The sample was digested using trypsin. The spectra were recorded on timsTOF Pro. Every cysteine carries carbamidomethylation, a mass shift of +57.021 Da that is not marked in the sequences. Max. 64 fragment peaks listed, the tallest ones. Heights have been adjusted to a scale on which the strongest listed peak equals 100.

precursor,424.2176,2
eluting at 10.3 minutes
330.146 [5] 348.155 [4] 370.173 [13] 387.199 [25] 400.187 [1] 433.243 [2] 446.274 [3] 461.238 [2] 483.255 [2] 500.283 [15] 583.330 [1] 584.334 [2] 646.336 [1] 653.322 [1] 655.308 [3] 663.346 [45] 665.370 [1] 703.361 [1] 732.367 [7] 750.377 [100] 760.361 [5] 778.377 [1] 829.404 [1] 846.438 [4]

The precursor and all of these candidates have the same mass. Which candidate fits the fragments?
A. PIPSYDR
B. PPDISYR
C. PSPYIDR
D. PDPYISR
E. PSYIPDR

Answer: E
b and y ions matched to peaks: 1 for A, 2 for B, 2 for C, 1 for D and 6 for E.

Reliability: near certain
Fragment annotation:
b3-H2O+: 330.146
b3+: 348.155
y3-NH3+: 370.173
y3+: 387.199
a4+: 433.243
b4+: 461.238
y4-NH3+: 483.255
y4+: 500.283
b6-H2O+: 655.308
y5+: 663.346
y6-H2O+: 732.367
y6+: 750.377